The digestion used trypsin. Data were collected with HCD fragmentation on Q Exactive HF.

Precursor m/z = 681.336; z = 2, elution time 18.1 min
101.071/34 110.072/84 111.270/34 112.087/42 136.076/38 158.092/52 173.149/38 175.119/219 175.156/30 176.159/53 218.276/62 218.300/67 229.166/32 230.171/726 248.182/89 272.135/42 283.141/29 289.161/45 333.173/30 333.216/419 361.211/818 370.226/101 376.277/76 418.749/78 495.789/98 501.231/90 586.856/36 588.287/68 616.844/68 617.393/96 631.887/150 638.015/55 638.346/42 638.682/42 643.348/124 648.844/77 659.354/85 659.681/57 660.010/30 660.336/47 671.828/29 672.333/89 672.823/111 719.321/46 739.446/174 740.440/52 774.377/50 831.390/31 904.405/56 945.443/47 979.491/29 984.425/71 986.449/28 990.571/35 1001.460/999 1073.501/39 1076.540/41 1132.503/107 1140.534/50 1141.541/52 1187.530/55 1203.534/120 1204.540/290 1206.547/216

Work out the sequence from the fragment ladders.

Precursor record: m/z 681.336 | charge 2+ | neutral mass 1360.657 Da.

With water plus a proton (19.018) as the starting point, the y ladder from the C-terminus reads:
y1 175.119: +156.101 = R
y2 289.161: +114.042 = N
y ion 588.287: +299.126 = a stretch of undetermined residues
y ion 719.321: +131.034 = M
y ion 904.405: +185.084 = a mass that would fit A + N, or G + Q
y ion 1001.460: +97.055 = P
What remains between the final y ion and the whole peptide (MH+)? 360.20 = M with the terminal +229.16

b series, N-terminal end first, starting from the mass of a proton (1.007):
b1 361.211: +360.204 = M with the terminal +229.16
b ion 643.348: +282.137 = a stretch of undetermined residues
b ion 774.377: +131.029 = M
b ion 831.390: +57.013 = G
b ion 945.443: +114.053 = N
b ion 1073.501: +128.058 = Q
b ion 1187.530: +114.029 = N
End of the b ladder to MH+ - H2O: 156.12 = R

Together the steps give (+229.16)-MP<gap 185.084>MGNQNR, with each open stretch written as its mass.

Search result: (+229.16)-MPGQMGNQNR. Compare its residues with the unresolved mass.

GQ weighs 185.080, for the gap of 185.084.
Total: 1360.654 Da calculated, 1360.657 Da from the precursor.

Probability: 99%
Fragment ions: 1001.46 -> y9, 361.21 -> b1, 230.17 -> tag ion, 333.22 -> a1, 175.12 -> y1, 643.35 -> b4, 672.82 -> parent-17(2+), 501.23 -> y9(2+), 672.33 -> parent-18(2+), 984.43 -> y9-17, 588.29 -> y5, 904.41 -> y8, 1187.53 -> b9, 158.09 -> y1-17, 774.38 -> b5, 945.44 -> b7, 719.32 -> y6, 289.16 -> y2, 272.14 -> y2-17, 112.09 -> imm(R-17), 1073.50 -> b8, 101.07 -> imm(Q), 831.39 -> b6, 283.14 -> int PGQ